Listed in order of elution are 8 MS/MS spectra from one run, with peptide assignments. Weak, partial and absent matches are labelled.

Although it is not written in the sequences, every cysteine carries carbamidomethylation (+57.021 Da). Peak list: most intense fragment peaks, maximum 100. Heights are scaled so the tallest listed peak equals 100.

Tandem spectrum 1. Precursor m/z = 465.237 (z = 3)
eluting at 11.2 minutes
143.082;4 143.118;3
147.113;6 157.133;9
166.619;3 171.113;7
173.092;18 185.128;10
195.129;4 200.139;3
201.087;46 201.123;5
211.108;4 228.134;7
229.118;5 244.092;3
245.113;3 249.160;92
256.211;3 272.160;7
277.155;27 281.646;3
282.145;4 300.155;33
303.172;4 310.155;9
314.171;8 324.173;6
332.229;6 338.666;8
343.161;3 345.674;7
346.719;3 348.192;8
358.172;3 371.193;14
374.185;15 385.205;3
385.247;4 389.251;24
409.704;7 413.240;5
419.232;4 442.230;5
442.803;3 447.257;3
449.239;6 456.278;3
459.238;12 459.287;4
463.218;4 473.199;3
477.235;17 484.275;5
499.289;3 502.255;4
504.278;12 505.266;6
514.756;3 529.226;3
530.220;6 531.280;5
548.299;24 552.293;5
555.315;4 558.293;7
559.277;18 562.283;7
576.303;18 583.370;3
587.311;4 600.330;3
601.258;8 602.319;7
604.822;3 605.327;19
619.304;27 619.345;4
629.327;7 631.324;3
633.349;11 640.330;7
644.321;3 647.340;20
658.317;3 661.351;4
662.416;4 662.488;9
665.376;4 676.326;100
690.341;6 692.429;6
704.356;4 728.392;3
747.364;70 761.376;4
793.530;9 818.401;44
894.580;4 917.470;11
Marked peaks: y1 +K (147.11); y2 +K[+114.0429] (389.25); y2^2 (195.13); y3 +D (504.28); y4 +D (619.30); y4^2 (310.16); y5 +G (676.33); y5^2 (338.67); y6 +A (747.36); y6^2 (374.19); y7 +A (818.40); y7^2 (409.70); y8 +V (917.47); y8^2 (459.24); y10^2 +AE (559.28); b2 +YL (277.16); b3 +A (348.19); b4 +E (477.24); b5 +V (576.30); b6 +A (647.34); y5-H2O (658.32); y9-H2O^2 (514.76); b5-H2O (558.29); b6-H2O (629.33); a2 (249.16); a4 (449.24); a6 (619.35); internal AA (143.08); internal VA-CO (143.12); internal LA-CO (157.13); internal VA (171.11); internal AE-CO (173.09); internal LA (185.13); internal AE (201.09); internal EV-CO (201.12); internal EV-H2O (211.11); internal EV (229.12); internal AGD (244.09); internal AEV-H2O (282.15); internal AEV (300.16); internal LAE (314.17); internal DK[+114.0429] (358.17); internal AEVA (371.19); internal LAEV (413.24); internal DDK[+114.0429] (473.20); internal GDDK[+114.0429] (530.22)
Candidates: {"YLAEVAAGDDK[+114.0429]K": "good"}
Stretches of unproven order: Y1-L2

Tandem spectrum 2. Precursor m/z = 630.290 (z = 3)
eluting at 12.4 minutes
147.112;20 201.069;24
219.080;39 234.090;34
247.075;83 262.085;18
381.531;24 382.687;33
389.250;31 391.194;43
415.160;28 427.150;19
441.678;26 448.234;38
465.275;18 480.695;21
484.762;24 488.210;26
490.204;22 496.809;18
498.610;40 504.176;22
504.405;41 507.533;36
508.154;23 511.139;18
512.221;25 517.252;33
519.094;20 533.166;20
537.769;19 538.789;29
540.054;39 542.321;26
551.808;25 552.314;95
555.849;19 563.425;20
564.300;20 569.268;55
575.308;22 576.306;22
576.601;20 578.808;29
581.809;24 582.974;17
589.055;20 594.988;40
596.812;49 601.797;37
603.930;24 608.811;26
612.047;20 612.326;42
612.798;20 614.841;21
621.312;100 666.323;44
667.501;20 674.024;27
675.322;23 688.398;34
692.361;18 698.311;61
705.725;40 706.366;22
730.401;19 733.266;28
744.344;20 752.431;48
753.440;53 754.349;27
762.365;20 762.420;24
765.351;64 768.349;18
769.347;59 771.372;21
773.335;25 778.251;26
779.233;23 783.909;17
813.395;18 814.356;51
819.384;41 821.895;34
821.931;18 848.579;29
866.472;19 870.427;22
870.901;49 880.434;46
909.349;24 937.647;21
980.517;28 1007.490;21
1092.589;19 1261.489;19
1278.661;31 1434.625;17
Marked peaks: y1 +K (147.11); y2 +K[+114.0429] (389.25); y3 +Y (552.31); y5 +SI (752.43); y6 +N (866.47); y7 +N (980.52); y12^2 (771.37); y13^2 +T (821.90); b2 +MD (247.08); b4 +TC (508.15); b8 (909.35); y8-NH3^2 (538.79); y12-H2O^2 (762.37); y14-NH3^2 (870.90); b7-H2O (778.25); b7-NH3 (779.23); a2 (219.08)
Candidates: {"MDTCSSNLNNSIYK[+114.0429]K": "good", "MDTCSSNLNNSIYKK[+114.0429]": "speculative"}
Stretches of unproven order: M1-D2, S5-L8, S11-I12

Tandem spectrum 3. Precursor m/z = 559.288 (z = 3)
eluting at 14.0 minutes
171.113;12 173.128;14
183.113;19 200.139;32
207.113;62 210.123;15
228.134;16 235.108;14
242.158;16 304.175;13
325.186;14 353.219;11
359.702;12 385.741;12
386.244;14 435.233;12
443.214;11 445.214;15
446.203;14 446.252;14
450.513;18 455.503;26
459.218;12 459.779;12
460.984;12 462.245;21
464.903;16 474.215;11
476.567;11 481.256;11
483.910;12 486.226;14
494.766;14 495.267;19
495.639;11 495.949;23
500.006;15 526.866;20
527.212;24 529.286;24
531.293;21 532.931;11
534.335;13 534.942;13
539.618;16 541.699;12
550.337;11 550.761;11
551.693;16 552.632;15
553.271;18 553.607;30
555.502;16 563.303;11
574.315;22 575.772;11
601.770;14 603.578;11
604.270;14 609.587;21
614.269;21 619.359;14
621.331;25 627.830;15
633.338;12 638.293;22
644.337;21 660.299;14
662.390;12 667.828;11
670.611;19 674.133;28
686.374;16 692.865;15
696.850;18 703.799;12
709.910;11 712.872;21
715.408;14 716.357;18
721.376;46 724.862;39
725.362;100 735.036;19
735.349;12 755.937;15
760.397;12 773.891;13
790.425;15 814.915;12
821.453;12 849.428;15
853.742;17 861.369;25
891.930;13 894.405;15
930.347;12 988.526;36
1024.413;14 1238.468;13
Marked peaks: y4 (619.36); y6 +GN (790.43); y8 +PT (988.53); y8^2 (494.77); y11^2 +GIE (644.34); y12^2 +P (692.87); y12^3 (462.25); y13^2 +G (721.38); y13^3 (481.26); b2 +AY (235.11); b5 +GPG (446.20); a2 (207.11); parent-NH3^3 (553.61)
Candidates: {"AYGPGIEPTGNMVK[+114.0429]K": "tentative", "AYGPGIEPTGNMVKK[+114.0429]": "speculative"}

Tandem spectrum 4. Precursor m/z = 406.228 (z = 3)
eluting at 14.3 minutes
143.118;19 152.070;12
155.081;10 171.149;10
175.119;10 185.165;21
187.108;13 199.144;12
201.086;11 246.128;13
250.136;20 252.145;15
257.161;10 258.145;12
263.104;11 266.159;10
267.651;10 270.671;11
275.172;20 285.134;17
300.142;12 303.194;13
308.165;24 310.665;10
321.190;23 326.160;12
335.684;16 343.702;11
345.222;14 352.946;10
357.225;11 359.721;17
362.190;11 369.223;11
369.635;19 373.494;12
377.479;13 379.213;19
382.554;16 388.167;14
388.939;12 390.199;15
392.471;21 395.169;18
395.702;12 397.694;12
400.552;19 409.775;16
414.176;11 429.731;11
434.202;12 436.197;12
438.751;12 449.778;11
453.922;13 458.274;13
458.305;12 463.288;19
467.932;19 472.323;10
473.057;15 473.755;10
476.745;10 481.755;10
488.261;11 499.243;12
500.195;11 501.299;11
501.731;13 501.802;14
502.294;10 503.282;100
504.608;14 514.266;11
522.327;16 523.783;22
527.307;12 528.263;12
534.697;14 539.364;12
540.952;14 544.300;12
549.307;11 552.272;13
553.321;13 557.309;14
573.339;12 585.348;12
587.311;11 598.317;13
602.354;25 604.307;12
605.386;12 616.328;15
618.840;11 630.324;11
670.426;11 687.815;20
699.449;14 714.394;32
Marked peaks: y2 +QK (275.17); y3 +D (390.20); y4 +I (503.28); y4^2 (252.15); y5 +V (602.35); b4^2 (308.17); b5 +V (714.39); y2-H2O (257.16); y2-NH3 (258.15); parent-NH3^3 (400.55)
Candidates: {"VK[+114.0429]SWVIDQK": "good"}
Stretches of unproven order: V1-W4, Q8-K9

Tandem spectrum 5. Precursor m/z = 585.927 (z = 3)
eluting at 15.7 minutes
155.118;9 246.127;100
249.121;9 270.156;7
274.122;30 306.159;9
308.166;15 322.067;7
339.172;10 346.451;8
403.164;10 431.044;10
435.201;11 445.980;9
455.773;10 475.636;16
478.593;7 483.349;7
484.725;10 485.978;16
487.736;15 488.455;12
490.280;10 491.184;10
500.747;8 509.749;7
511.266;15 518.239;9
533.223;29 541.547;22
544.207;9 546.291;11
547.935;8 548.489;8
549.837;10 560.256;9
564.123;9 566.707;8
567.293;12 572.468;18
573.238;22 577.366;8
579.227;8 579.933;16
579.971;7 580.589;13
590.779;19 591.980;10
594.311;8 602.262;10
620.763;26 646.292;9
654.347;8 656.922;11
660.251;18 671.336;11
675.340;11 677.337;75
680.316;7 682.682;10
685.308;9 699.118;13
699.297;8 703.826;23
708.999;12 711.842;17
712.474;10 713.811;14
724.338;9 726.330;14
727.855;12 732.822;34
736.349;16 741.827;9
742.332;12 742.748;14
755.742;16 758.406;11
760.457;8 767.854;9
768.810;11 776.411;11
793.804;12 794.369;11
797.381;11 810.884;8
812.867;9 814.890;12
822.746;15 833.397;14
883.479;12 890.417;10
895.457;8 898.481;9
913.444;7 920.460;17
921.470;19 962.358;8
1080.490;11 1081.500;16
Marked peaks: y2 +MR (306.16); y3 +E (435.20); y4 +K[+114.0429] (677.34); y4^2 (339.17); y5 +V (776.41); y7 +GS (920.46); y8 +C (1080.49); y9^2 +C (620.76); y11^2 +EL (741.83); b2 +CI (274.12); b3 +E (403.16); y11-H2O^2 (732.82); b8-H2O (962.36); a2 (246.13); y11^2 isotope (742.33); y7 isotope (921.47)
Candidates: {"CIELCCGSVK[+114.0429]EMR": "firm"}
Stretches of unproven order: C1-I2, G7-S8, M12-R13

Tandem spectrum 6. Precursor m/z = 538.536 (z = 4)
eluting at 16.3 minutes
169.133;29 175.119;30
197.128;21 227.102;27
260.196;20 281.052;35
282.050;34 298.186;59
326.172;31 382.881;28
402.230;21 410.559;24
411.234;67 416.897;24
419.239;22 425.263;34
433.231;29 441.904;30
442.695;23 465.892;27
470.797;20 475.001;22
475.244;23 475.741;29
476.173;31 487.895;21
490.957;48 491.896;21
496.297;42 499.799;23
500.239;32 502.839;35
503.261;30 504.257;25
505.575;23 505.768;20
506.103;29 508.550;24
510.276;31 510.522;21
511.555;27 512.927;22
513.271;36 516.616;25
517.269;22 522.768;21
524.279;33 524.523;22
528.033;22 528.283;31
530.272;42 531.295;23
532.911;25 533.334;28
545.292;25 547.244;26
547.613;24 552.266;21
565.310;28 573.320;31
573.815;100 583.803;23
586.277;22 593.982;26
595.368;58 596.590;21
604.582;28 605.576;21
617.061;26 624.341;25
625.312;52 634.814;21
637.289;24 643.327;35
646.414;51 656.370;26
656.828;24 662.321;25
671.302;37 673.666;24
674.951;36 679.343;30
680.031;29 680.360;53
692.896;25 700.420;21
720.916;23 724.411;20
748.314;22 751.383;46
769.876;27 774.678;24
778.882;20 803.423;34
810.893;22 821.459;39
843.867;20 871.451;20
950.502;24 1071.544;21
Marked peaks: y1 +R (175.12); y3 +IH (425.26); y4 +A (496.30); y5 +V (595.37); y5^2 (298.19); y6 +E (724.41); y7 +P (821.46); y7^2 (411.23); y8 +E (950.50); y10^2 +PV (573.82); y10^3 (382.88); y11^2 +T (624.34); y17^3 (680.03); y17^4 (510.28); b3 +[+42.0106]-AFK[+114.0429] (503.26); b13^2 (778.88); y7-H2O^2 (402.23); y10-NH3^2 (565.31); b11-H2O^2 (656.83); b13-H2O^2 (769.88); internal PVE (326.17); internal PVEPE (552.27); y17^4 isotope (510.52); y17^3 isotope (680.36)
Candidates: {"[+42.0106]-AFK[+114.0429]DTGKTPVEPEVAIHR": "fair", "[+42.0106]-AFKDTGK[+114.0429]TPVEPEVAIHR": "speculative"}

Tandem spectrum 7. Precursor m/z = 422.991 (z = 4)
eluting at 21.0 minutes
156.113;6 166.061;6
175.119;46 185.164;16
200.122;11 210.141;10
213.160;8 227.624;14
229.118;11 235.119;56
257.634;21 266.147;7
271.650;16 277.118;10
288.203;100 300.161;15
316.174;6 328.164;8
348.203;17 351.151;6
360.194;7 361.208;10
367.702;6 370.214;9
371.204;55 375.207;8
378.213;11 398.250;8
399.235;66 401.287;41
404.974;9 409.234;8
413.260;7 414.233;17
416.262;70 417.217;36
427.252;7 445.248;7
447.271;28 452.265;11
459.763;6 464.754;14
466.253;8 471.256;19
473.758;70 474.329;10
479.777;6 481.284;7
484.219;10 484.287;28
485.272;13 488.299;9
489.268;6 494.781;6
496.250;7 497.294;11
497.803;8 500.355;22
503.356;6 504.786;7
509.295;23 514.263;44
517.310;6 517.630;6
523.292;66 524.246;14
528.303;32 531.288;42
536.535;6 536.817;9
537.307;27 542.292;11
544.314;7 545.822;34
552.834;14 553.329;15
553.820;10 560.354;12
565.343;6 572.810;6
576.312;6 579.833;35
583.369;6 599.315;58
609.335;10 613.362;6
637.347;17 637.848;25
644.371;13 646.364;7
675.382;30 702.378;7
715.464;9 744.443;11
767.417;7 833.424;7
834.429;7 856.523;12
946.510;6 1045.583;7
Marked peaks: y1 +R (175.12); y2 +L (288.20); y3 +Q (416.26); y4 +D (531.29); y4^2 (266.15); y5 +L (644.37); y7 +LV (856.52); y8^2 +H (497.29); y9^2 +P (545.82); b3 +AGK[+114.0429] (371.20); b4 +L (484.29); b5 +D (599.32); b5^2 (300.16); b7 +PH (833.42); b7^2 (417.22); b8 +L (946.51); b8^2 (473.76); b8^3 (316.17); b9 +V (1045.58); b9^2 (523.29); b10^2 +L (579.83); b11^2 +D (637.35); y3-H2O (398.25); y3-NH3 (399.24); y3-NH3^2 (200.12); y4-NH3 (514.26); y4-NH3^2 (257.63); y9-H2O^2 (536.82); y9-NH3^2 (537.31); b8-H2O^2 (464.75); internal LV-CO (185.16); internal LV (213.16); internal LD (229.12); internal PH (235.12); internal PHL (348.20); internal PHLV (447.27); internal K[+114.0429]LD (471.26); internal PHLVL (560.35); internal PHLVLD (675.38); b11^2 isotope (637.85); b7 isotope (834.43)
Candidates: {"AGK[+114.0429]LDPHLVLDQLR": "firm"}
Stretches of unproven order: A1-K3

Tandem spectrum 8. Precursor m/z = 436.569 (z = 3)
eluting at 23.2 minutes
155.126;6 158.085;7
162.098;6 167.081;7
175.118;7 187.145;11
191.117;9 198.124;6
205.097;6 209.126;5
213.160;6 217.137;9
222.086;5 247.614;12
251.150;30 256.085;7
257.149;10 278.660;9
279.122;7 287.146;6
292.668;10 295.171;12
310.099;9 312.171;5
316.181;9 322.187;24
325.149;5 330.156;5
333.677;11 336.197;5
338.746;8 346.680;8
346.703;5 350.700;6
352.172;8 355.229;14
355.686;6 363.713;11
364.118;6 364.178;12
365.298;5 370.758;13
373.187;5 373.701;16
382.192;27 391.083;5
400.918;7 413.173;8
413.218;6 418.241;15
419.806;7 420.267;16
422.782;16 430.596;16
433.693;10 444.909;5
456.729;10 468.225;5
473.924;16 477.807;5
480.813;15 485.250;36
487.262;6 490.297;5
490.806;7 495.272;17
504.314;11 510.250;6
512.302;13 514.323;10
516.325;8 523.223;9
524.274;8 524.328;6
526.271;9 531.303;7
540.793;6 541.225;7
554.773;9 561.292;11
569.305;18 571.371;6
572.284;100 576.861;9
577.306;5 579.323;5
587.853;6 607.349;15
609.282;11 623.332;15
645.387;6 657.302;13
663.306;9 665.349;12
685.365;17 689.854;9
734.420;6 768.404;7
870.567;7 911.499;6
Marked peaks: y1 +R (175.12); y2 +F (322.19); y3 +Y (485.25); y4 +S (572.28); y5 +I (685.37); b2 +LH (251.15); b3 +M (382.19); b4 +L (495.27); b5 +Q (623.33); b5^2 (312.17); y3-NH3 (468.23); b3-H2O (364.18); internal HMLQ (510.25)
Candidates: {"LHMLQISYFR": "firm"}
Stretches of unproven order: L1-H2

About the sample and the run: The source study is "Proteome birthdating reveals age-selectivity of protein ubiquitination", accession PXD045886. Origin (species): Homo sapiens. Recorded for this sample: treatment: vehicle (DMSO). enzyme=trypsin. Peptides were fragmented with HCD and the spectra were recorded on Orbitrap Fusion Lumos.